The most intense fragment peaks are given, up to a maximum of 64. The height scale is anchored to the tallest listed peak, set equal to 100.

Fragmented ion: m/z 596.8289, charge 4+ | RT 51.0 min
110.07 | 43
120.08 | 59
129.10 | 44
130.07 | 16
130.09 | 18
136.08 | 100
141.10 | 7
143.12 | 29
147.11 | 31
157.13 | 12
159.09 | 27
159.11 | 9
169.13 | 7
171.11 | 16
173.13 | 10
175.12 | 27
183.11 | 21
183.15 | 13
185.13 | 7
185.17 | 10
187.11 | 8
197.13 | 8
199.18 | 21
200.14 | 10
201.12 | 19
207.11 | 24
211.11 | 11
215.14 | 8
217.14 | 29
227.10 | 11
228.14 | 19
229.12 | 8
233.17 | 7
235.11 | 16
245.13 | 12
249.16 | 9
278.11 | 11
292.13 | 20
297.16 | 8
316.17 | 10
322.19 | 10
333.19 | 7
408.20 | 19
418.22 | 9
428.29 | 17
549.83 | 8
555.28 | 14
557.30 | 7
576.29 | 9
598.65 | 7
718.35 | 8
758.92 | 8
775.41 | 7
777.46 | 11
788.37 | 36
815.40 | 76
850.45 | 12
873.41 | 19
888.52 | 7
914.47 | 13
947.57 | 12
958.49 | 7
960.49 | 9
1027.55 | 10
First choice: LNSVVGHILHSSILVPYHGWR
Match probability: 0.90
Mods: none; Chemical formula: C111H170N32O27; Theoretical neutral mass: 2383.2913 Da; Precursor mass error: -2.0 ppm; Explained intensity: 35%; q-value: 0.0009; Observed mass: 2383.286 Da; Stretches of unproven order: L1-N2, S3-I13, G19-W20
Fragment annotation:
- Y immonium, 136.08
- y_6, 815.40
- H immonium, 110.07
- W immonium, 159.09
- y_1, 175.12
- b_2, 228.14
- y_6^2, 408.20
- y_4, 555.28
- y_7, 914.47
- b_2-NH3, 211.11
- a_2, 200.14
- y_8, 1027.55
- y_3, 418.22
- y_5, 718.35
- b_3-H2O, 297.16

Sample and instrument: The sample was digested using trypsin. MS2 fragmentation method: HCD.